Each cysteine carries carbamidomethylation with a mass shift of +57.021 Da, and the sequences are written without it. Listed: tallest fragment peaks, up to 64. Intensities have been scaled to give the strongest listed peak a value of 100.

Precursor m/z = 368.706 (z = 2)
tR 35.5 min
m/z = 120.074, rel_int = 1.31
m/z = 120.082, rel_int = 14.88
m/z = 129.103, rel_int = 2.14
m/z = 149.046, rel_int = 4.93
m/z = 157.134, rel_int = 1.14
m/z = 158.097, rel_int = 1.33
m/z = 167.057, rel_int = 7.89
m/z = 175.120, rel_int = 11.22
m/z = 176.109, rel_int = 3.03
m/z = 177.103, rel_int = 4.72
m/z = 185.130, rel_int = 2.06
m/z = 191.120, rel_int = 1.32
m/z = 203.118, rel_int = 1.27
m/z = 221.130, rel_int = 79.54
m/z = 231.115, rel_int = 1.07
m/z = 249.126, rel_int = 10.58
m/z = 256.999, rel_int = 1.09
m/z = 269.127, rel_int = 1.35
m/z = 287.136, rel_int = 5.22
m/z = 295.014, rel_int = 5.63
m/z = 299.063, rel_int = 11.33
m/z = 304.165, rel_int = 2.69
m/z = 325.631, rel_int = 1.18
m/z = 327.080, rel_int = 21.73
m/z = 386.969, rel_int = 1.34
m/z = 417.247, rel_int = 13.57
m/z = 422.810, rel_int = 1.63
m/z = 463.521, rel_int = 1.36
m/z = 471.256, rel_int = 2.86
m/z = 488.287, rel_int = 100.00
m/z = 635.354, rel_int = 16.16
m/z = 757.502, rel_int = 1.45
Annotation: 175.120 (y1), 304.165 (y2), 417.247 (y3), 488.287 (y4), 635.354 (y5), 249.126 (b2), 287.136 (y2-NH3), 471.256 (y4-NH3), 231.115 (b2-H2O), 221.130 (a2), 157.134 (AL-CO internal), 185.130 (AL internal), 120.082 (imm(F))
Rank 1: TFALER
Posterior probability: 0.99
Not ruled out: n/a
Elemental formula: C33H53N9O10; Theoretical neutral mass: 735.3915 Da; Cleavages seen: 5 of 5; Protein: Receptor-type tyrosine-protein phosphatase U (PTPRU, Q92729); Residues: 1029-1034; Neutral mass: 735.397 Da; Order taken from the database: none

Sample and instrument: Source organism: Homo sapiens. Proteins were proteolysed with trypsin. Note that fragmentation was by HCD.